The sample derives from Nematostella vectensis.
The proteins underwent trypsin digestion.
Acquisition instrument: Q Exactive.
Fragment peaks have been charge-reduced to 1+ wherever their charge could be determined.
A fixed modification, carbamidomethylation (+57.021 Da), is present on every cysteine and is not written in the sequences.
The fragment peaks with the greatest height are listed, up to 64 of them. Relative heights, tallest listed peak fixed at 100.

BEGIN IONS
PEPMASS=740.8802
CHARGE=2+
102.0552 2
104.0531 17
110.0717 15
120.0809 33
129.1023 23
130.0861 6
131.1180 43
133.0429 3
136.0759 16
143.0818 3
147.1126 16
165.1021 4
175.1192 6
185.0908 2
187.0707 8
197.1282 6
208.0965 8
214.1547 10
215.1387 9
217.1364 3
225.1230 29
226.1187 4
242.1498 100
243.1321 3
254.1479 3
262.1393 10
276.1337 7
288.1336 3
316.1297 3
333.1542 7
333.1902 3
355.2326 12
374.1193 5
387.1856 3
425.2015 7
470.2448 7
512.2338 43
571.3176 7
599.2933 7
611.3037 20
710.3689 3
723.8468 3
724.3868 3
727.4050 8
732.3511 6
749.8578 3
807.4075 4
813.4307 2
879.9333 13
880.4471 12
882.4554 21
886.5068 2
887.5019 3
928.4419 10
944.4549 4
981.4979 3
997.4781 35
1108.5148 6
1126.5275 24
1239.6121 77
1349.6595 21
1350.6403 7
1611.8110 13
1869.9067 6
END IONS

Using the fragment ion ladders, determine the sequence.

The neutral mass of the precursor (m/z 740.8802, 2+) is 1479.746 Da.

y series, reading in from the C-terminus, initial value water plus a proton (19.018):
y1 147.1126: +128.0948 = K
y2 262.1393: +115.0267 = D
y3 425.2015: +163.0622 = Y
y4 512.2338: +87.0323 = S
y5 611.3037: +99.0699 = V
y6 724.3868: +113.0831 = L/I
y8 882.4554: +158.0686 = possibly A + S, or G + T (order not shown)
y9 997.4781: +115.0227 = D
y10 1126.5275: +129.0494 = E
y11 1239.6121: +113.0846 = L/I
Subtract the last y ion from the whole peptide (MH+): 241.14 = possibly L/I + Q (order not shown)

From the N-terminus, the b series, with one proton (1.007) as its origin:
b2 242.1498: +241.1425 = possibly L/I + Q (order not shown)
b3 355.2326: +113.0828 = L/I

Sequence with mass gaps: [241.1425 Da]LED[158.0686 Da]LVSYDK. L = Leu or Ile.

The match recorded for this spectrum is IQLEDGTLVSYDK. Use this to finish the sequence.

241.1425 = IQ (calculated 241.143)
158.0686 = GT (calculated 158.069)
Calculated mass 1479.746 Da; observed 1479.746 Da.

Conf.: 99%
Labelled peaks: imm. E at 102.06; y1-18 at 129.10; y1-17 at 130.09; imm. Y at 136.08; y1 at 147.11; int TL-18 at 197.13; a2 at 214.15; int TL at 215.14; b2-17 at 225.12; b2 at 242.15; int LE at 243.13; y2 at 262.14; b3 at 355.23; int DGTL at 387.19; y3 at 425.20; y4 at 512.23; y5 at 611.30; y6 at 724.39; y8 at 882.46; y9 at 997.48; y10-18 at 1108.51; y10 at 1126.53; y11 at 1239.61; y12-18 at 1349.66; y12-17 at 1350.64